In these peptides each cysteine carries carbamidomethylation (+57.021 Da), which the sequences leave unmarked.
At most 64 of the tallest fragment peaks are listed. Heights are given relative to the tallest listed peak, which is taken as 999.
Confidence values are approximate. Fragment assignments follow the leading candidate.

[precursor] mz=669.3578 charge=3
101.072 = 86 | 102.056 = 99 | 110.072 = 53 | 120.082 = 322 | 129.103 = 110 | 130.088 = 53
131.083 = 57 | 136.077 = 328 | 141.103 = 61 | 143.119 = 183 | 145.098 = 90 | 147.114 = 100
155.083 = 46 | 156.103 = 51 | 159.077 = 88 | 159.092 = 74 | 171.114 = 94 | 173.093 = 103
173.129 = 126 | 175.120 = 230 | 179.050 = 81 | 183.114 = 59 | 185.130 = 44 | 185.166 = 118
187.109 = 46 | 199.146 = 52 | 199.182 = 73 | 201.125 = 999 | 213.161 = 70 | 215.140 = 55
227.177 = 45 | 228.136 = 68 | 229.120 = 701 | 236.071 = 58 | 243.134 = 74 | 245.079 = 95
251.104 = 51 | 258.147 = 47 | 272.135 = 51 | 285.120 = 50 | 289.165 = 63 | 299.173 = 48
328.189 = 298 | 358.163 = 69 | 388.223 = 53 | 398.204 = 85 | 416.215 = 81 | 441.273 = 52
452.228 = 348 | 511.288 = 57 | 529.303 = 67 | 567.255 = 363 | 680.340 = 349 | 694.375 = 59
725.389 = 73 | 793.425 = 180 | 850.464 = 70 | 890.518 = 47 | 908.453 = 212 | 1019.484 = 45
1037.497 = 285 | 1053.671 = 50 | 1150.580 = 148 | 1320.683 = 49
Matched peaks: 175.120 (y1 +R) | 289.165 (y2 +N) | 452.228 (y3 +Y) | 567.255 (y4 +D) | 680.340 (y5 +L) | 793.425 (y6 +L) | 908.453 (y7 +D) | 1037.497 (y8 +E) | 1150.580 (y9 +I) | 1320.683 (y11 +GL) | 229.120 (b2 +DI) | 328.189 (b3 +V) | 441.273 (b4 +I) | 272.135 (y2-NH3) | 1019.484 (y8-H2O) | 725.389 (b8-H2O) | 201.125 (a2) | 131.083 (internal-GT-CO) | 143.119 (internal-GL-CO) | 159.077 (internal-GT) | 171.114 (internal-GL) | 185.166 (internal-IV-CO) | 199.182 (internal-LI-CO) | 213.161 (internal-IV) | 215.140 (internal-IE-CO) | 227.177 (internal-LI) | 243.134 (internal-IE) | 245.079 (internal-ED) | 258.147 (internal-ISG) | 358.163 (internal-IED) | 102.056 (imm. E) | 136.077 (imm. Y)
First choice: DIVISGTGLIEDLLDYNR
Probability correct: 0.99
Mods: none
Elemental formula: C88H144N22O31
Calculated mass: 2005.0368 Da
Protein: Cytochrome b-c1 complex reductase subunit, mitochondrial (COR1, A0A1D8PP59)
Position in protein: 412-429
Organism: Candida albicans

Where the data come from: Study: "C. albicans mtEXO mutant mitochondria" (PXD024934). This sample is of Candida albicans origin. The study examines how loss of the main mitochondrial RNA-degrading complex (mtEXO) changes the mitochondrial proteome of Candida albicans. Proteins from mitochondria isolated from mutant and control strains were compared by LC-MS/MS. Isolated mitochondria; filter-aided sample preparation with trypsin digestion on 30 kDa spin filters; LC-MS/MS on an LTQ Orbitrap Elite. Enzyme used for proteolysis: trypsin. Measured on LTQ Orbitrap Elite (HCD).